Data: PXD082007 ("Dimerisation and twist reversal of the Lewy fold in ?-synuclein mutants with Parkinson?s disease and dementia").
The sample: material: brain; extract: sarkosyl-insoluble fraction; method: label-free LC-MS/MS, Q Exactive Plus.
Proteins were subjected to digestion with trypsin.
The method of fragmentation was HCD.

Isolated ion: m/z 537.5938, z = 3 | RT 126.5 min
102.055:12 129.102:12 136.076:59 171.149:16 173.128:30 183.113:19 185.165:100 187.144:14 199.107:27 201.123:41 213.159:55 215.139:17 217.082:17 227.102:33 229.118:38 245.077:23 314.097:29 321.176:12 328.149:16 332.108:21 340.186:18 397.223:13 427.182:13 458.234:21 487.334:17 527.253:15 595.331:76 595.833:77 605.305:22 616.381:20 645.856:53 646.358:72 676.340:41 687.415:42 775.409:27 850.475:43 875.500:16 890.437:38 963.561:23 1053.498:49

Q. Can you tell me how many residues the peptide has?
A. 14 residues.

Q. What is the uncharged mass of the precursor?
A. Mass (neutral) 1609.760 Da, computed as (m/z − 1.00728) × 3.

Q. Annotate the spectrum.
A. 321.176 = y3 +SSK; 458.234 = y4 +H; 605.305 = y5 +F; 676.340 = y6 +A; 775.409 = y7 +V; 890.437 = y8 +D; 1053.498 = y9 +Y; 527.253 = y9 2+; 229.118 = b2 +LD; 129.102 = y1-H2O; 427.182 = b4-H2O; 201.123 = a2; 314.097 = internal DES-H2O; 332.108 = internal DES; 102.055 = Imm-E; 136.076 = Imm-Y

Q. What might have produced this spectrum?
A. LDESIYDVAFHSSK
Confidence: confident

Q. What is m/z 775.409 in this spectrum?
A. The annotation at m/z 775.409 is y7, which stands for the last 7 residues (VAFHSSK), charge 1+.